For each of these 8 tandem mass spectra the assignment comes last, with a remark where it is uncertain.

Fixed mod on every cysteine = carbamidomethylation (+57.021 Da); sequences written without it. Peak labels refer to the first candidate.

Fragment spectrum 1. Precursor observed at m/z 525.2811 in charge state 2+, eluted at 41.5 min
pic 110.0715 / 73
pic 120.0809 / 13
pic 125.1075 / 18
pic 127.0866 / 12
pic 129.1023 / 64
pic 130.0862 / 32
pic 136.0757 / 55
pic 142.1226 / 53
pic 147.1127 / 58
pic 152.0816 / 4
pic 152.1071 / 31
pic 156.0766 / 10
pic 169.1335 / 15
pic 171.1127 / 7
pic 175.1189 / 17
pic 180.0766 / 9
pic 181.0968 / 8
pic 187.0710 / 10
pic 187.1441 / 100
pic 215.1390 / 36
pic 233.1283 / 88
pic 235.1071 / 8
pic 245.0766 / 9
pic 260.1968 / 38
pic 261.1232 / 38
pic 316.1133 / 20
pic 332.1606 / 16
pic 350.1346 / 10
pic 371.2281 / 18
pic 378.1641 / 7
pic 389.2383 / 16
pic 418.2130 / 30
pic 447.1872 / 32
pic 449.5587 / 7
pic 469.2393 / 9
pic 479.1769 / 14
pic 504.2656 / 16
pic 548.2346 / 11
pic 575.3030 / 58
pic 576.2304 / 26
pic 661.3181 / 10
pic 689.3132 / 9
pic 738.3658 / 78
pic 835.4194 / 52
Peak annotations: 129.1023 -> y1-18; 130.0862 -> y1-17; 136.0757 -> immonium Y; 147.1127 -> y1; 187.0710 -> int. AD; 187.1441 -> a2; 215.1390 -> b2; 233.1283 -> int. PY-28; 235.1071 -> int. YA; 245.0766 -> int. DE; 260.1968 -> y2; 261.1232 -> int. PY; 316.1133 -> int. ADE; 332.1606 -> int. PYA; 350.1346 -> int. YAD; 371.2281 -> y3-18; 389.2383 -> y3; 418.2130 -> y7^2; 447.1872 -> int. PYAD; 479.1769 -> int. YADE; 504.2656 -> y4; 575.3030 -> y5; 576.2304 -> int. PYADE; 661.3181 -> b6; 689.3132 -> int. PYADEL; 738.3658 -> y6; 835.4194 -> y7
Sequence: LTPYADELK, 99%
Cleavages seen: 7 of 8
Protein: Apolipoprotein A-IV (APOA4, F6RZ27)

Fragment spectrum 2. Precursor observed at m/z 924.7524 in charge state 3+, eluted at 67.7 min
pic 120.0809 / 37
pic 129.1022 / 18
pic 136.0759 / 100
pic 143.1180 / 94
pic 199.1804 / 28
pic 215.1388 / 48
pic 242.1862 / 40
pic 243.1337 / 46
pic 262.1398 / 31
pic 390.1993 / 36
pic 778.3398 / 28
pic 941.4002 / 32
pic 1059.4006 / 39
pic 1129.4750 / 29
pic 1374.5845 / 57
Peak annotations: 120.0809 -> immonium F; 129.1022 -> y1-18; 136.0759 -> immonium Y; 215.1388 -> a2; 243.1337 -> b2; 262.1398 -> y2; 390.1993 -> b3; 778.3398 -> y6; 941.4002 -> y7; 1059.4006 -> b9; 1129.4750 -> y9; 1374.5845 -> y12
Sequence: IEFSCSDGYILIGSTTSYCDIQDK, 90%
Cleavages seen: 8 of 23
Protein: Complement component 4 binding protein alpha (C4BPA, A0A3Q2HVB6)

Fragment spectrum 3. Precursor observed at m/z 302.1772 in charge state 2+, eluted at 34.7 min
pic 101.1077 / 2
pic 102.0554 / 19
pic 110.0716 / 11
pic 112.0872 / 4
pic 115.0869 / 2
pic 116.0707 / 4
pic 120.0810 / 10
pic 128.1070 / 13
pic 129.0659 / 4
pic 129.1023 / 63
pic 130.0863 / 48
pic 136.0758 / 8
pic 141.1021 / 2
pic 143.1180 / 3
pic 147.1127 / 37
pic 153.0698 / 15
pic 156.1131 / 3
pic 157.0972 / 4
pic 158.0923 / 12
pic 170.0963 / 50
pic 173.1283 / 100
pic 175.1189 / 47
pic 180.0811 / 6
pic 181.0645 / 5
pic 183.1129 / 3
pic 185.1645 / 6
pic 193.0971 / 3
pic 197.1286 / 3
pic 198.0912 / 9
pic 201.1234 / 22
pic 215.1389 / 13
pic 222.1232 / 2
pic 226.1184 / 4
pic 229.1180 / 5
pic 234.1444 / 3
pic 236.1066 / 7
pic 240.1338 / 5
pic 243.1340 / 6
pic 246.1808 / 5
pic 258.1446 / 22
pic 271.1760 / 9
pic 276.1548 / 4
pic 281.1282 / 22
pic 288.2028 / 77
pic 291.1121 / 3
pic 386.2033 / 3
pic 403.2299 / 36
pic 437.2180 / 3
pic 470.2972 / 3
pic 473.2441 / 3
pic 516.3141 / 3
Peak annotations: 101.1077 -> immonium K; 129.1023 -> y1-18; 130.0863 -> y1-17; 147.1127 -> y1; 173.1283 -> a2; 183.1129 -> b2-18; 201.1234 -> b2; 240.1338 -> b3-18; 258.1446 -> b3; 271.1760 -> y3-18; 386.2033 -> b5; 403.2299 -> y5
Sequence: LSGGAAK, 65%

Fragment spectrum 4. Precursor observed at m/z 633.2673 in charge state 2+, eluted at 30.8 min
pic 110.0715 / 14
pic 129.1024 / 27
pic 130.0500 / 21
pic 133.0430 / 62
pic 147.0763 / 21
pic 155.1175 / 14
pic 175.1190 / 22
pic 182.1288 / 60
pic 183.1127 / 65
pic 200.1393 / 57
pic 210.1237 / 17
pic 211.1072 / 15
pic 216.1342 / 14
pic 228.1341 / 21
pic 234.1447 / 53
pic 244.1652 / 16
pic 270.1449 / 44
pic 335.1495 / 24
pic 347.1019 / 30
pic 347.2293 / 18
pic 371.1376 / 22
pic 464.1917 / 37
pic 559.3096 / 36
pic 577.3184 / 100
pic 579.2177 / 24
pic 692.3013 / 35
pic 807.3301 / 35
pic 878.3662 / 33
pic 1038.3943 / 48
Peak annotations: 133.0430 -> immonium C(cam); 175.1190 -> y1; 200.1393 -> a2; 210.1237 -> b2-18; 211.1072 -> b2-17; 228.1341 -> b2; 335.1495 -> y2; 347.1019 -> int. CAD; 371.1376 -> b3-17; 464.1917 -> y3; 579.2177 -> y4; 692.3013 -> y5; 807.3301 -> y6; 878.3662 -> y7; 1038.3943 -> y8
Sequence: QVCADIDECR, 99%
Cleavages seen: 8 of 9
Protein: Thrombospondin-4 (THBS4, F7E0P3)

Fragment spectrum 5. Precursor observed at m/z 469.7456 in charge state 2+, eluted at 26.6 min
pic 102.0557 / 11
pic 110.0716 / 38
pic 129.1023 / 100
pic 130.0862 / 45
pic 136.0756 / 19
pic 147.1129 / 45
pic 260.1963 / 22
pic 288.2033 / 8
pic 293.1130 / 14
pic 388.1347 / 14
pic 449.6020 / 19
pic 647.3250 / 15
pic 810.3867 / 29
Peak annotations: 102.0557 -> immonium E; 129.1023 -> y1-18; 130.0862 -> y1-17; 136.0756 -> immonium Y; 147.1129 -> y1; 260.1963 -> y2; 293.1130 -> int. YE; 388.1347 -> int. EEE; 647.3250 -> y5; 810.3867 -> y6
Sequence: KYEEEIK, 99%
Cleavages seen: 4 of 6

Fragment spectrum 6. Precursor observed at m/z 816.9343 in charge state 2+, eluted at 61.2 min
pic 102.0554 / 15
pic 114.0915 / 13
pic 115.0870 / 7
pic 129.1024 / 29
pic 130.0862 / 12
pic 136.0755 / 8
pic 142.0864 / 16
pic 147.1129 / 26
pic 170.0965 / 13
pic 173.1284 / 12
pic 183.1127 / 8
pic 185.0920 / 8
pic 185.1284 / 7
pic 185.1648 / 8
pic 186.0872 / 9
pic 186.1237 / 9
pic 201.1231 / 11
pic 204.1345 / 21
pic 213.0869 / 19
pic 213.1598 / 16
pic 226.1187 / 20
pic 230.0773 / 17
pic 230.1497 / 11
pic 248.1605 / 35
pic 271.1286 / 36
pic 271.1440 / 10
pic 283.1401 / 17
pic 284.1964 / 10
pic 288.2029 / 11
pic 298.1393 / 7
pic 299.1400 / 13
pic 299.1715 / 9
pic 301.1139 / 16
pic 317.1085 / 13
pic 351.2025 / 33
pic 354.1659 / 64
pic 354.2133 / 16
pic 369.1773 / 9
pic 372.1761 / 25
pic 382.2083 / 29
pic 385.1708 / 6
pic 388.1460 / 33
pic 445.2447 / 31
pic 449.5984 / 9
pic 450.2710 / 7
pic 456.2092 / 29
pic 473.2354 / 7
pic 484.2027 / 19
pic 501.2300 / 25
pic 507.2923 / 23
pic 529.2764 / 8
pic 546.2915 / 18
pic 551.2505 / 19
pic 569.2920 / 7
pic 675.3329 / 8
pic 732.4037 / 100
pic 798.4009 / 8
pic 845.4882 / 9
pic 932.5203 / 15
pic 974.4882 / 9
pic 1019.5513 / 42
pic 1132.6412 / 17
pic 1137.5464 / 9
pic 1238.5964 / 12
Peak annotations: 129.1024 -> y1-18; 130.0862 -> y1-17; 147.1129 -> y1; 173.1284 -> a2; 183.1127 -> b2-18; 186.1237 -> y2-18; 201.1231 -> b2; 204.1345 -> y2; 283.1401 -> int. PQG; 298.1393 -> b3-18; 299.1715 -> int. NAL; 301.1139 -> int. DNA; 317.1085 -> int. SDN; 351.2025 -> y3; 382.2083 -> int. PQGV; 388.1460 -> int. SDNA; 450.2710 -> y4; 473.2354 -> a5; 484.2027 -> b5-17; 501.2300 -> b5; 507.2923 -> y5; 529.2764 -> int. PQGVF; 732.4037 -> y7; 845.4882 -> y8; 932.5203 -> y9; 1019.5513 -> y10; 1132.6412 -> y11
Sequence: LSDNALSSLPQGVFGK, 99%
Cleavages seen: 11 of 15
Protein: Carboxypeptidase N subunit 2 (CPN2, A0A9L0SFU2)

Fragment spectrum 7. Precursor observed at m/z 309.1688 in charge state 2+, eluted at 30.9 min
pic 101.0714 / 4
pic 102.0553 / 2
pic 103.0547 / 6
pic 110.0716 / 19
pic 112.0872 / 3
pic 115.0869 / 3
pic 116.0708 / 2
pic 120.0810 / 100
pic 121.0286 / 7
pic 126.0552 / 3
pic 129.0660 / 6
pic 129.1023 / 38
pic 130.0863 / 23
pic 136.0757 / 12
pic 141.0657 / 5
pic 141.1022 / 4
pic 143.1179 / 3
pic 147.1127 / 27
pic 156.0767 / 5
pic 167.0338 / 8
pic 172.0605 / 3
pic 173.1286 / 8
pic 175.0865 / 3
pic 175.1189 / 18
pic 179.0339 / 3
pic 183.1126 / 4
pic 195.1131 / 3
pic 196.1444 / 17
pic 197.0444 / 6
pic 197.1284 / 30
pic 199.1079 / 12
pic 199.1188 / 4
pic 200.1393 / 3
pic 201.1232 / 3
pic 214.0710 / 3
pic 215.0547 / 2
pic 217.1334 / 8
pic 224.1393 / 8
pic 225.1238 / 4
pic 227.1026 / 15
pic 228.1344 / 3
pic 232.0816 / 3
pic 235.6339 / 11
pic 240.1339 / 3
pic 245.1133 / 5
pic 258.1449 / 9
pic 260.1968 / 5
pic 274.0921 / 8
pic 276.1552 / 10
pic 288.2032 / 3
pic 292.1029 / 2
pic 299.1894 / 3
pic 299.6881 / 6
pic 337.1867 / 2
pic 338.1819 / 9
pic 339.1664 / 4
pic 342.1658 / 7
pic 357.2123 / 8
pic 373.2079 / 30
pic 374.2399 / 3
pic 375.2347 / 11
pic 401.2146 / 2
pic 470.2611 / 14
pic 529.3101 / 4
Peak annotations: nothing assigned
Sequence: not identified

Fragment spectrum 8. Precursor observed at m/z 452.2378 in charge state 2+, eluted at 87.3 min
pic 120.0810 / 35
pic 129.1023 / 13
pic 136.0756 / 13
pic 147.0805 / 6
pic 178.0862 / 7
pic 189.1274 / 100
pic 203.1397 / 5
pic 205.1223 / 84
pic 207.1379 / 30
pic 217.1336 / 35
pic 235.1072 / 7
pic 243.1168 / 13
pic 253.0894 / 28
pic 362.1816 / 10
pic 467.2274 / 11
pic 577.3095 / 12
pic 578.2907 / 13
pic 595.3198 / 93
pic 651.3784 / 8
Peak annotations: nothing assigned
Sequence: not identified

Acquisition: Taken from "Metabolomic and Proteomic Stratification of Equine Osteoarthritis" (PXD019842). The specimen is from Equus caballus. Proteins were digested with trypsin. Recorded on Q Exactive.